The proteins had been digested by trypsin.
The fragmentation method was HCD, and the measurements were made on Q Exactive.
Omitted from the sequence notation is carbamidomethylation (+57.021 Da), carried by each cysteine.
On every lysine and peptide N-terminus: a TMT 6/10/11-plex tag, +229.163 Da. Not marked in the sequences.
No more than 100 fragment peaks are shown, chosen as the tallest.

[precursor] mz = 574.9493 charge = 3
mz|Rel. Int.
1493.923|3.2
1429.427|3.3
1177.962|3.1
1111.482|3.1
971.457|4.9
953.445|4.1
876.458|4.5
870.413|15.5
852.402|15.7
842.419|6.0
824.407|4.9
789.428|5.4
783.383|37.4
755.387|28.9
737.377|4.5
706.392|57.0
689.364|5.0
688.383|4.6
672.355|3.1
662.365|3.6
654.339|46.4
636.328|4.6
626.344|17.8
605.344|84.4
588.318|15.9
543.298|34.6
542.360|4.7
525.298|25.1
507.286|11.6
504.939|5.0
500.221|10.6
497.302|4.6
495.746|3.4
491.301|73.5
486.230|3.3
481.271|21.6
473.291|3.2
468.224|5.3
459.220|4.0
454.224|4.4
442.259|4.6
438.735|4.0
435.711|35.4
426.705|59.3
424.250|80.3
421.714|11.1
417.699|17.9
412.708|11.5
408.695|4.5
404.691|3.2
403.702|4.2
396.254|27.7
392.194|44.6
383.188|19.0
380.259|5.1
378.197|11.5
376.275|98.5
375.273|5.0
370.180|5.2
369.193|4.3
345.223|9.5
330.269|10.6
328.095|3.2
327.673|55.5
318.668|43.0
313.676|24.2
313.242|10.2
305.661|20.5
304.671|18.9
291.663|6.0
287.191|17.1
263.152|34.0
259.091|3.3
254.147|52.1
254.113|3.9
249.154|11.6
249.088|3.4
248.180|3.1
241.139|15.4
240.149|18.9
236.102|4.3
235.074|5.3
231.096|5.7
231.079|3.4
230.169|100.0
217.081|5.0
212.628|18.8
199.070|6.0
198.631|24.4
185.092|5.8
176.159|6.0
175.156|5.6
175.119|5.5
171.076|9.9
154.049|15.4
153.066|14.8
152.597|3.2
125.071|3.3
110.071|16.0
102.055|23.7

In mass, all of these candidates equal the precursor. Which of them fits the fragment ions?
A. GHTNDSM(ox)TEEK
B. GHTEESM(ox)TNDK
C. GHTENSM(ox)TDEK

B
Matching b and y ions: 6 for A, 15 for B and 8 for C.

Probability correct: 99%
Explained peaks: 102.055 imm E; 110.071 imm H; 199.070 internal-ES-H2O; 212.628 b2^2+; 217.081 internal-ES; 230.169 whole tag; 231.079 internal-M(ox)T-H2O; 231.096 internal-TE; 235.074 internal-SM(ox); 249.088 internal-M(ox)T; 254.147 b3-H2O^2+; 259.091 internal-EE; 263.152 b3^2+; 287.191 b1; 318.668 b4-H2O^2+; 327.673 b4^2+; 376.275 y1; 383.188 b5-H2O^2+; 392.194 b5^2+; 396.254 a2; 424.250 b2; 426.705 b6-H2O^2+; 435.711 b6^2+; 473.291 y2-H2O; 491.301 y2; 497.302 a3; 500.221 b7-H2O^2+; 507.286 b3-H2O; 525.298 b3; 588.318 y3-NH3; 605.344 y3; 626.344 a4; 636.328 b4-H2O; 654.339 b4; 688.383 y4-H2O; 689.364 y4-NH3; 706.392 y4; 755.387 a5; 783.383 b5; 789.428 y5-CH4SO; 842.419 a6; 852.402 b6-H2O; 870.413 b6; 876.458 y6-CH4SO; 953.445 b7-CH4SO